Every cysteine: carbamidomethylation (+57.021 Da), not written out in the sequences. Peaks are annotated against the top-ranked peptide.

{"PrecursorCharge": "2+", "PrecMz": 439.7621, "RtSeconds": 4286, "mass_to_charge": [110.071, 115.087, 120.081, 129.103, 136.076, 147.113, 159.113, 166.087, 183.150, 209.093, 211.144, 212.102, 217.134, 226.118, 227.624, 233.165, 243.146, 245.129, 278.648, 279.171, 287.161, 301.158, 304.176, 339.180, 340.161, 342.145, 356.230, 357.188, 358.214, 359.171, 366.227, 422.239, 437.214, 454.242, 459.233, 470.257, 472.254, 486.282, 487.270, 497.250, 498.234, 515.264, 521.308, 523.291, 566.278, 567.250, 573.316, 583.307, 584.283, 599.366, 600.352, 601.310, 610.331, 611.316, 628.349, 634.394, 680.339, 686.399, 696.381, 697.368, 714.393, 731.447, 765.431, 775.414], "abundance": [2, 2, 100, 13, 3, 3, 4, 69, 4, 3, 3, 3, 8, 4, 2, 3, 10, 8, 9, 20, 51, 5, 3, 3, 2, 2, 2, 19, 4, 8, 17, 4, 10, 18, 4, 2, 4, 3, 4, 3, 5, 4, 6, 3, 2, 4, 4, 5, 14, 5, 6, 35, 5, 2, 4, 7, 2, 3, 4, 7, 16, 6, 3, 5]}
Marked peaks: 120.081 immonium F, 129.103 y1-H2O, 147.113 y1, 217.134 a2, 245.129 b2, 358.214 b3, 366.227 y6 2+, 422.239 y3, 521.308 y4, 634.394 y5, 714.393 b6-H2O, 731.447 y6
Peptide: FPLVFQK
Estimated confidence: 65%
Close rivals: none
Observed mass: 877.510 Da

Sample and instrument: Conditions of this sample: material: tempeh; extract: SDS lysate, S-Trap tryptic peptides. The peptides result from digestion with trypsin. Setup: Orbitrap Exploris 480, HCD.